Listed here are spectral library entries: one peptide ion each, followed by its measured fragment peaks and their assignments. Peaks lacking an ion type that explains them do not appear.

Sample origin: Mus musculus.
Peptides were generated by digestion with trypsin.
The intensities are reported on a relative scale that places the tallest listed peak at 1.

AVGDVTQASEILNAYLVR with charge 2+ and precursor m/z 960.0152
101.071, 0.074 <immonium Q>
102.055, 0.056 <immonium E>
136.076, 0.226 <immonium Y>
143.117, 0.250 <a2>
171.113, 0.286 <b2>
173.128, 0.044 <int. VT-28>
175.119, 0.299 <y1>
200.103, 0.057 <int. QA>
201.123, 0.093 <int. VT>
228.134, 0.069 <b3>
230.113, 0.082 <int. TQ>
272.125, 0.240 <int. VGD>
274.186, 0.105 <y2>
301.151, 0.059 <int. TQA>
325.147, 0.053 <b4-18>
343.160, 0.542 <b4>
373.174, 0.074 <int. GDVT>
387.272, 0.114 <y3>
442.230, 0.126 <b5>
444.209, 0.046 <int. DVTQ>
525.263, 0.078 <b6-18>
543.279, 0.072 <b6>
550.338, 0.141 <y4>
653.323, 0.054 <b7-18>
671.335, 0.068 <b7>
735.414, 0.296 <y6>
742.369, 0.050 <b8>
848.498, 0.408 <y7>
1090.629, 0.289 <y9>
1177.657, 1.000 <y10>
1248.695, 0.875 <y11>
1359.733, 0.147 <y12-17>
1376.750, 0.422 <y12>
1477.799, 0.706 <y13>
1576.857, 0.086 <y14>
1748.910, 0.049 <y16>
Certainty: confident, 99%

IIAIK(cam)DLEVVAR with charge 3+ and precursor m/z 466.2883
102.055, 0.280 <immonium E>
175.119, 0.579 <y1>
199.180, 1.000 <a2>
227.174, 0.226 <b2>
246.155, 0.105 <y2>
345.223, 0.190 <y3>
444.291, 0.270 <y4>
493.784, 0.697 <y8^2>
550.323, 0.129 <y9^2>
573.331, 0.208 <y5>
585.844, 0.654 <y10^2>
642.388, 0.178 <y11^2>
686.421, 0.336 <y6>
801.447, 0.838 <y7>
986.558, 0.489 <y8>
Certainty: fairly confident, 85%